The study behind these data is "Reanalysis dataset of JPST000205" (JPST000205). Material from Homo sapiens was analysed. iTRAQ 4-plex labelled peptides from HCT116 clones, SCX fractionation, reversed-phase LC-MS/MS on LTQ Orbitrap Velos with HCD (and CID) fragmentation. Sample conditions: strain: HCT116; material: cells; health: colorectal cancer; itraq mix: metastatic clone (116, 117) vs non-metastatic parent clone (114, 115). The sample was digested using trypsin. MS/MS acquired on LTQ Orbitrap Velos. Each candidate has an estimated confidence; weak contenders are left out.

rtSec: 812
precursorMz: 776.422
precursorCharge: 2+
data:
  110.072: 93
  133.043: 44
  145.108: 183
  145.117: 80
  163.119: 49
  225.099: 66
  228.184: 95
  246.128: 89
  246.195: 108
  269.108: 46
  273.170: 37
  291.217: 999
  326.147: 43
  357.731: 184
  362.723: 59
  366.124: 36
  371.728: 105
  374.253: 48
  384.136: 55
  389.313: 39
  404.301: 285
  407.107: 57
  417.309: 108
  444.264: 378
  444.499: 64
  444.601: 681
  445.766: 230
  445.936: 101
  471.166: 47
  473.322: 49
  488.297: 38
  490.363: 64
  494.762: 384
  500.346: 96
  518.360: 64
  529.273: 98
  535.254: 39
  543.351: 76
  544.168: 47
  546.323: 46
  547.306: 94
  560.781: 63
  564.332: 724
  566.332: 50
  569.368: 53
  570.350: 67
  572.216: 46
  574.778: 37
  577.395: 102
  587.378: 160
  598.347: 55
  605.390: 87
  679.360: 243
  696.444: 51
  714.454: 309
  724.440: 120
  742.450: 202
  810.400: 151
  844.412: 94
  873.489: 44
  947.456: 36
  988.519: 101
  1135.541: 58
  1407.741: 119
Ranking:
  [+144.1021]-K[+144.1021]TSHMDC[+57.0215]IK[+144.1021] 99%
Chemical formula: C57[13C]9H114N17[15N]3O18S2
From protein: Serotransferrin (TF, Q29443)
Organism: Bos taurus
Neutral mass: 1550.829 Da
Residues whose order the peaks leave open: none
Fragment matches: 110.072 (H immonium) | 133.043 (C(cam) immonium) | 145.108 (intact tag) | 225.099 (int SH) | 269.108 (int HM) | 291.217 (y1) | 326.147 (int TSH) | 362.723 (b4-H2O(2+)) | 371.728 (b4(2+)) | 384.136 (int HMD) | 389.313 (a1) | 404.301 (y2) | 407.107 (int MDC[+57.0215]) | 417.309 (b1) | 471.166 (int SHMD) | 490.363 (a2) | 494.762 (b6(2+)) | 500.346 (b2-H2O) | 518.360 (b2) | 544.168 (int HMDC[+57.0215]) | 546.323 (y3-H2O) | 547.306 (y3-NH3) | 564.332 (y3) | 574.778 (b7(2+)) | 577.395 (a3) | 587.378 (b3-H2O) | 605.390 (b3) | 679.360 (y4) | 714.454 (a4) | 724.440 (b4-H2O) | 742.450 (b4) | 810.400 (y5) | 873.489 (b5) | 947.456 (y6) | 988.519 (b6) | 1135.541 (y8)